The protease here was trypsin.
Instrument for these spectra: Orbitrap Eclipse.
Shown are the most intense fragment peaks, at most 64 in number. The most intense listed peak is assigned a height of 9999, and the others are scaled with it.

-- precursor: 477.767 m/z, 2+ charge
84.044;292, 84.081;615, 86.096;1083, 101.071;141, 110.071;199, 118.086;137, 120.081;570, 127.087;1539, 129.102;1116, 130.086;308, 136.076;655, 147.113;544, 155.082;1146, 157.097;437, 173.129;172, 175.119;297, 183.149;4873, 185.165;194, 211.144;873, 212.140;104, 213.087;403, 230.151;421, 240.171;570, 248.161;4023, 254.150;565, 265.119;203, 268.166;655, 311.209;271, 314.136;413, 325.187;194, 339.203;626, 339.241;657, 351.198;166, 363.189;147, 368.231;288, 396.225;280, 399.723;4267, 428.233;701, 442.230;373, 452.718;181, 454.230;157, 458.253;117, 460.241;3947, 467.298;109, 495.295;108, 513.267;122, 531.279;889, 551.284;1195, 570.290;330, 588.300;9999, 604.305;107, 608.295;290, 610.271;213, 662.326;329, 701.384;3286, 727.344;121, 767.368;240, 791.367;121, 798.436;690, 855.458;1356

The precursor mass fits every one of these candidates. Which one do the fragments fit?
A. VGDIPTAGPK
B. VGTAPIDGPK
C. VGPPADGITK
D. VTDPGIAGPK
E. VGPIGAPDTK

E (VGPIGAPDTK).

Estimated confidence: 99%
Peak identities: immonium K-17 84.08, immonium L/I 86.10, internal-GP-28 127.09, a2 129.10, y1-17 130.09, y1 147.11, internal-GP 155.08, b2 157.10, internal-PI-28 183.15, internal-PI 211.14, internal-PD 213.09, y2-18 230.15, y2 248.16, b3 254.15, internal-GPI 268.17, internal-PDT 314.14, internal-GPIG 325.19, internal-PIGA 339.20, y7^2 351.20, y3 363.19, y8^2 399.72, y9^2 428.23, y4-18 442.23, y4 460.24, a6 467.30, b6 495.30, y5-18 513.27, y5 531.28, internal-PIGAPD 551.28, y6-18 570.29, y6 588.30, y7 701.38, y8 798.44, y9 855.46